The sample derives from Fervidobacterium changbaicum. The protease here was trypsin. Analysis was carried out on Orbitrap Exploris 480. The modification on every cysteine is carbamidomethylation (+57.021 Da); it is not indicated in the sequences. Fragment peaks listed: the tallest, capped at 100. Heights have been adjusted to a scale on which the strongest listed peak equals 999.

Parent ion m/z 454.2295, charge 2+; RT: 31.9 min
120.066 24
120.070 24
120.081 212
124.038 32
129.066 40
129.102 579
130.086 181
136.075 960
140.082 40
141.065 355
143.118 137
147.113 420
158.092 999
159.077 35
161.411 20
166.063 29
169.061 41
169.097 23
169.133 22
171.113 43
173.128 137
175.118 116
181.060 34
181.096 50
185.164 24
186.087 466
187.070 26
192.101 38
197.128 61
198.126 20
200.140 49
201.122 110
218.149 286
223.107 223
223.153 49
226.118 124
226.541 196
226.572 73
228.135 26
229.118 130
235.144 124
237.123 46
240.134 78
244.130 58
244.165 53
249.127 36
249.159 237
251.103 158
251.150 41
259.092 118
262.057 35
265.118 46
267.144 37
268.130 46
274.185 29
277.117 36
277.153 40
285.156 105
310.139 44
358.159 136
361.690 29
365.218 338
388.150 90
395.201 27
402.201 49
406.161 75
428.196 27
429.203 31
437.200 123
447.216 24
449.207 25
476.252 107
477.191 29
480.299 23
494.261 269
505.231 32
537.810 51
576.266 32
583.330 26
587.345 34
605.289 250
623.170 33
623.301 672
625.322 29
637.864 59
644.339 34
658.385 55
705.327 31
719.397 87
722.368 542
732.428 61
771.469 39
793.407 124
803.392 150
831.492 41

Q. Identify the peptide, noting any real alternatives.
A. NAVEEFAK
Reliability: very strong, 99%

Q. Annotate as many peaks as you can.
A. y(1) +K (147.113); y(2) +A (218.149); y(3) +F (365.218); y(4) +E (494.261); y(5) +E (623.301); y(6) +V (722.368); y(6)++ (361.690); y(7) +A (793.407); b(2) +NA (186.087); b(3) +V (285.156); y(1)-H2O (129.102); y(1)-NH3 (130.086); y(2)-H2O (200.140); y(2)-NH3 (201.122); y(4)-H2O (476.252); y(5)-H2O (605.289); b(2)-NH3 (169.061); b(3)-H2O (267.144); b(3)-NH3 (268.130); a(2) (158.092); int(AV-CO) (143.118); int(AV) (171.113); int(VE) (229.118); int(EE) (259.092); int(EF) (277.117); int(VEE) (358.159); int(EEF-H2O) (388.150); int(EEF) (406.161); int(VEEF) (505.231); F immonium (120.081)